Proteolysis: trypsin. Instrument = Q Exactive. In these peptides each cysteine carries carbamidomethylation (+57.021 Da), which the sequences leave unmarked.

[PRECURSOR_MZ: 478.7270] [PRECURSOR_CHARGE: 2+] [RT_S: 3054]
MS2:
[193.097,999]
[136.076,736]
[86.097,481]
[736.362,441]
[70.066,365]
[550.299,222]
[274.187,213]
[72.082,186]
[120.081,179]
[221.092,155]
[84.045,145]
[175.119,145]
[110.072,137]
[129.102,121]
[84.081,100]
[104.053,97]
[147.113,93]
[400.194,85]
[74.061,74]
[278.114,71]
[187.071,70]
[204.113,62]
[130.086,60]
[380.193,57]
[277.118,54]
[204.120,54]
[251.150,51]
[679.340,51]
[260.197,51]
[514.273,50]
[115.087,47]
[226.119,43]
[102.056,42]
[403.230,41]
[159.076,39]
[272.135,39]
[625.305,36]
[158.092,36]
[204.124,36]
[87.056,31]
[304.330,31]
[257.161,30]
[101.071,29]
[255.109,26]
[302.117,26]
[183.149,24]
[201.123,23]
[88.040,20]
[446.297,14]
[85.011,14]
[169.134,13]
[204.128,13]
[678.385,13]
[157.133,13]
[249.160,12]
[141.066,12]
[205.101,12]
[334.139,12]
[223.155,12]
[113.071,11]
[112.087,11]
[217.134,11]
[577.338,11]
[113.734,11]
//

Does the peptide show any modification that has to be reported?
No modification to report.

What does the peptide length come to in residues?
It contains 8 residues.

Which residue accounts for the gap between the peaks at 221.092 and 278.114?
Spacing 57.022 -> glycine (G), residue mass 57.021.

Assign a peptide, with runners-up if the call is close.
GYGEFEVR (prob. 0.99)

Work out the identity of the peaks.
175.119  y1
274.187  y2
403.230  y3
550.299  y4
679.340  y5
736.362  y6
221.092  b2
278.114  b3
158.092  y1-17
257.161  y2-17
193.097  a2
159.076  internal-GE-28
187.071  internal-GE
277.118  internal-EF
334.139  internal-GEF
72.082  Imm-V
84.045  Imm-E-18
102.056  Imm-E
112.087  Imm-R-17
120.081  Imm-F
136.076  Imm-Y